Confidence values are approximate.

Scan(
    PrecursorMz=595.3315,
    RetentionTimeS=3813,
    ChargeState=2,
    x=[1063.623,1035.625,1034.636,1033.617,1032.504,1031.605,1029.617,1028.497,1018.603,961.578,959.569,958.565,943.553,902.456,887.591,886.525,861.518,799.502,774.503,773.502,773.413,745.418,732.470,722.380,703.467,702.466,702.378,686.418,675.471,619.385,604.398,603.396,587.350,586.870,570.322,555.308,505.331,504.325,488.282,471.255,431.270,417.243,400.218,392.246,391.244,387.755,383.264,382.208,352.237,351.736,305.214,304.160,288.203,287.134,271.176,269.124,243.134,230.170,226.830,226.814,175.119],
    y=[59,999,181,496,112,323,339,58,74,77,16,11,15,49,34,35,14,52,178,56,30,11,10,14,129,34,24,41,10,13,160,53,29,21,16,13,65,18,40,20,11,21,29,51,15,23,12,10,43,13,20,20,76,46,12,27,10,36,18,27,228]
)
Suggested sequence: (+304.21)-YSFAELR
How sure: 90%
Chemical formula: C49[13C]7H85N11[15N]2O15 | Calculated mass: 1188.6464 Da | From protein: tRNA (guanine-N(1)-)-methyltransferase C-terminal domain-containing protein (Bd2118, Q6ML98) | Organism: Bdellovibrio bacteriovorus
What each peak is: 175.119 [y1 +R] | 288.203 [y2 +L] | 417.243 [y3 +E] | 488.282 [y4 +A] | 722.380 [y6 +SF] | 555.308 [b2 +(+304.21)-YS] | 702.378 [b3 +F] | 773.413 [b4 +A] | 902.456 [b5 +E] | 271.176 [y2-NH3] | 400.218 [y3-NH3] | 471.255 [y4-NH3] | 745.418 [a4] | 305.214 [tag ion]
Probably mixed in: (+304.21)-SIVVAIER [z=2] - 304.160 [y2] | 505.331 [b2] | 587.350 [y5] | 604.398 [b3] | 686.418 [y6] | 703.467 [b4] | 774.503 [b5] | 799.502 [y7] | 887.591 [b6]

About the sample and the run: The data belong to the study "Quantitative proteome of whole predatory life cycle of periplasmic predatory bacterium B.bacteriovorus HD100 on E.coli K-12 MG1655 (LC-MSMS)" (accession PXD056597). Taxon: Bdellovibrio bacteriovorus HD100. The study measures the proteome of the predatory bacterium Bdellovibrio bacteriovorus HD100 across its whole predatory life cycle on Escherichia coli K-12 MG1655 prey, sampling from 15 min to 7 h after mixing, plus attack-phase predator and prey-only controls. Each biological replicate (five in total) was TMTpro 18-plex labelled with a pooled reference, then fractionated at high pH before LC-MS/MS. Sample conditions: strain: HD100 and K-12 MG1655; material: cell pellet; genotype: wild type; medium: Ca/HEPES buffer. Digestion protease: trypsin. Instrument for these spectra: Orbitrap Fusion Lumos.